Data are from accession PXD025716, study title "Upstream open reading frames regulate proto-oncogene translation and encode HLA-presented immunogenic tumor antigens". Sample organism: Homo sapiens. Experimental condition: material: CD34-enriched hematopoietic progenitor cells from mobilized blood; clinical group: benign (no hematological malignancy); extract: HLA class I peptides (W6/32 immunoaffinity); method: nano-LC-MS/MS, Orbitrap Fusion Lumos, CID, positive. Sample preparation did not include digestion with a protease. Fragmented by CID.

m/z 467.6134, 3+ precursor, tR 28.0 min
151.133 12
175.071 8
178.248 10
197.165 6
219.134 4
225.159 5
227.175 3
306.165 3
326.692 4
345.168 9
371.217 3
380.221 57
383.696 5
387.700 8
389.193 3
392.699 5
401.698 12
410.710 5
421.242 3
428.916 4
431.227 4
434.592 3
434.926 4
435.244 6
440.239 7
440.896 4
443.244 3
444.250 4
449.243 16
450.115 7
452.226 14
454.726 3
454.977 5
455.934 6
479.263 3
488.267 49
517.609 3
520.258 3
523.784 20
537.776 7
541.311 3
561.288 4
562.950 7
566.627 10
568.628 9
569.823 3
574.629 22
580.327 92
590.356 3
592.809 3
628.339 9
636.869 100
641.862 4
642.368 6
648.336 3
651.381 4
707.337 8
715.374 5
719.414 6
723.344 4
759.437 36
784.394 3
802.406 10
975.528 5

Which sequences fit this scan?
{"KIIAPPERKYSV": "99%"}

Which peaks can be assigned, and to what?
225.16 -> b2-NH3, 227.18 -> int(II), 326.69 -> y5++, 431.23 -> y7-NH3++, 479.26 -> y8-H2O++, 488.27 -> y8++, 523.78 -> y9++, 580.33 -> y10++, 590.36 -> b10-NH3++, 636.87 -> y11++, 975.53 -> y8

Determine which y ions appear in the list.
y5, y8, y9, y10 and y11.